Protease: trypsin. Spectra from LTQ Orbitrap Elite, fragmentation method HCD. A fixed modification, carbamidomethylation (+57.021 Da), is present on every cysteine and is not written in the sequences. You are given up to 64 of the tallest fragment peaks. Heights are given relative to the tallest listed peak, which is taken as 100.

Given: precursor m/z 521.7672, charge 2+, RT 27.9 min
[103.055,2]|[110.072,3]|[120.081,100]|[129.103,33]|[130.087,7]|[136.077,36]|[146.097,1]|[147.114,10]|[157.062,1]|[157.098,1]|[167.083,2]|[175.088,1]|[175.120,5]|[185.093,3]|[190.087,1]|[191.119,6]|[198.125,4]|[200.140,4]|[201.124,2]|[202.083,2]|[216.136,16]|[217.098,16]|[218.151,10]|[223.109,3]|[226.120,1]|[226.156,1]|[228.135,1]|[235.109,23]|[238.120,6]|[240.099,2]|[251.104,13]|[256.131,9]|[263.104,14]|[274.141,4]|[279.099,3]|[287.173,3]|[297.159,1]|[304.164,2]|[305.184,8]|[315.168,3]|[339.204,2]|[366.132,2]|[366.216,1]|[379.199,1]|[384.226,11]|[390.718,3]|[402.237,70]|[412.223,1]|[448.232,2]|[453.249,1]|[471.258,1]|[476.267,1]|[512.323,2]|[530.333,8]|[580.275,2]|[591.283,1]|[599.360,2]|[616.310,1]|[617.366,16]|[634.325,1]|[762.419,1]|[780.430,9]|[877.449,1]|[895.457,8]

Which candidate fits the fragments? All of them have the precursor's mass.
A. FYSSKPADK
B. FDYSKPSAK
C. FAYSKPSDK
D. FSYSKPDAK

B, peptide FDYSKPSAK. The b and y ion matches total 3 for A, 11 for B, 3 for C and 5 for D.

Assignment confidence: high
Fragment annotation:
mz,ion
147.11,y1
218.15,y2
305.18,y3
402.24,y4
530.33,y5
617.37,y6
780.43,y7
390.72,y7²⁺
895.46,y8
448.23,y8²⁺
263.10,b2
129.10,y1-H2O
130.09,y1-NH3
200.14,y2-H2O
201.12,y2-NH3
287.17,y3-H2O
384.23,y4-H2O
512.32,y5-H2O
599.36,y6-H2O
762.42,y7-H2O
877.45,y8-H2O
235.11,a2
157.10,internal PS-CO
167.08,internal PS-H2O
185.09,internal PS
198.13,internal SK-H2O
216.14,internal SK
223.11,internal YS-CO
226.16,internal KP
238.12,internal PSA-H2O
251.10,internal YS
256.13,internal PSA
279.10,internal DY
366.13,internal DYS
379.20,internal YSK
120.08,imm F
136.08,imm Y